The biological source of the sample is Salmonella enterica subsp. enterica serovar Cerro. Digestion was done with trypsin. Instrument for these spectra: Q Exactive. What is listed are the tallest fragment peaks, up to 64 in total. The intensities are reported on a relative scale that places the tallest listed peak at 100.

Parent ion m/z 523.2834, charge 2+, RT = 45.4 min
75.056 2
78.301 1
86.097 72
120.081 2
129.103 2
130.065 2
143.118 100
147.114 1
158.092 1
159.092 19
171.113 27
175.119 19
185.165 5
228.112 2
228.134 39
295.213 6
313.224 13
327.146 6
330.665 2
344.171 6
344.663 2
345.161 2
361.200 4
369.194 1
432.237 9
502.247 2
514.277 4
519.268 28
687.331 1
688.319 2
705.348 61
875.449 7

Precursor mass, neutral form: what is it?
In daltons, 1044.552, from (m/z − 1.00728) × 2.

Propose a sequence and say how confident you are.
GLGIWSAWR
Confidence in the match: 0.99

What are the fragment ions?
175.119 (y1); 361.200 (y2); 432.237 (y3); 519.268 (y4); 705.348 (y5); 875.449 (y7); 171.113 (b2); 228.134 (b3); 158.092 (y1-NH3); 344.171 (y2-NH3); 687.331 (y5-H2O); 688.319 (y5-NH3); 344.663 (y5-NH3²⁺); 143.118 (a2); 514.277 (prec-H2O²⁺); 86.097 (immonium L/I); 159.092 (immonium W)